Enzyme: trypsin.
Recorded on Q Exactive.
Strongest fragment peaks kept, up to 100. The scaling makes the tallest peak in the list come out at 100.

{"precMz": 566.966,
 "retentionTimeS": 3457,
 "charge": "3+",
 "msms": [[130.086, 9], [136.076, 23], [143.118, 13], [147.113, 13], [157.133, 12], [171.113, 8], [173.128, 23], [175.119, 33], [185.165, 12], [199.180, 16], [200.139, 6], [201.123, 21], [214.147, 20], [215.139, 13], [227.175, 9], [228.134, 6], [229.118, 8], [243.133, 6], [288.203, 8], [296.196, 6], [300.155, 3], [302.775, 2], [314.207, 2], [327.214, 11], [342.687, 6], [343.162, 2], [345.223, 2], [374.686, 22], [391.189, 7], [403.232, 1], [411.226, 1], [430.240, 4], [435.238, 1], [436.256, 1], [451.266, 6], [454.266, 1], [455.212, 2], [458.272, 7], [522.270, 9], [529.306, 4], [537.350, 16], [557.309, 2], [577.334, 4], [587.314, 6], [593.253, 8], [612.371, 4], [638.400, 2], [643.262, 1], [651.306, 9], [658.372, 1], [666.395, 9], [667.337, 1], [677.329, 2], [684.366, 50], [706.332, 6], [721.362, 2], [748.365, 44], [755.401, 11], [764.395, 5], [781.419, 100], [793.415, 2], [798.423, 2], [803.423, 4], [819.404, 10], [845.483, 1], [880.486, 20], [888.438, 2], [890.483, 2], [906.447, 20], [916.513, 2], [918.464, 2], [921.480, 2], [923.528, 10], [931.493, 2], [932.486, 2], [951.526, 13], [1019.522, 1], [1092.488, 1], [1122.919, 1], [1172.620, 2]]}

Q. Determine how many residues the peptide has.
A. 15 residues long.

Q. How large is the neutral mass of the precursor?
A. From (m/z − 1.00728) × 3 we get 1697.876 Da.

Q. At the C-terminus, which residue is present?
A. R = arginine.

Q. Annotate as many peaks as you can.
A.
y1	175.119
y2	288.203
y3	435.238
y4	522.270
y5	651.306
y6	748.365
y6++	374.686
y7	819.404
y8	918.464
b3	327.214
b5	537.350
b6	666.395
b7	781.419
b8	880.486
b9	951.526
y4-CH4SO	458.272
y5-CH4SO	587.314
y6-CH4SO	684.366
y6-CH4SO++	342.687
y7-CH4SO	755.401
b7-NH3	764.395
a6	638.400
a9	923.528
int. GL-CO	143.118
int. GL	171.113
int. LE-CO	215.139
int. LE	243.133
int. PLED	455.212

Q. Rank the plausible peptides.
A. RGLPLEDVAPQ(+0.98)SM(+15.99)LR (0.99)

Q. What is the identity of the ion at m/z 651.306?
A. For m/z 651.306, the assignment is y5: the last 5 residues (QSMLR), charge 1+.